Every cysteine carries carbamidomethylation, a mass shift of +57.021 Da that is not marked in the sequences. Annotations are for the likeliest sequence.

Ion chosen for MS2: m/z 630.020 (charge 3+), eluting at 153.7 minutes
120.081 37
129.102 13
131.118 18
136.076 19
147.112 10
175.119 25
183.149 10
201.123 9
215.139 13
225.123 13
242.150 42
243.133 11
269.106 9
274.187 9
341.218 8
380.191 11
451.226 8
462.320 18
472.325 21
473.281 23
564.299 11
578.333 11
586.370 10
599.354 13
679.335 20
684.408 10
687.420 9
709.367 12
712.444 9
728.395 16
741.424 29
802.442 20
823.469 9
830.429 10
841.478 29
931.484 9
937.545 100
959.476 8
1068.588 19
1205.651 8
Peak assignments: 937.55 [y9] | 242.15 [b2] | 741.42 [y7] | 175.12 [y1] | 472.33 [y4] | 802.44 [b7-NH3] | 1068.59 [y10] | 225.12 [b2-NH3] | 215.14 [internal-LE-CO] | 243.13 [internal-LE] | 380.19 [internal-LEH] | 684.41 [y6] | 823.47 [y15++] | 269.11 [internal-HM] | 1205.65 [y11] | 341.22 [b3]
Possible sequences:
* LQVVLEHMPVGPDAILR at M+1 (0.90)
Modifications: none | Theoretical neutral mass: 1886.0448 Da | Matched intensity: 51% | Backbone bonds with an ion: 9 of 16 | Observed mass: 1887.038 Da (M+1 peak) | Stretches of unproven order: L1-Q2, V4-E6, P9-V10, P12-D13, A14-L16

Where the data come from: The sample derives from Homo sapiens. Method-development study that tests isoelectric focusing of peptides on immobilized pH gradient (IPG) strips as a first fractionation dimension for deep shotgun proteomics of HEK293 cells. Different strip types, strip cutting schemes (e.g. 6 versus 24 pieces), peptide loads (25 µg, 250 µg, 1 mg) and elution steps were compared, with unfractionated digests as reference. Experimental condition: run type: fraction series; strain: HEK293; material: cells; dose: 250 µg peptide; fraction: 03. Cleavage enzyme: trypsin. Peptides were fragmented with HCD.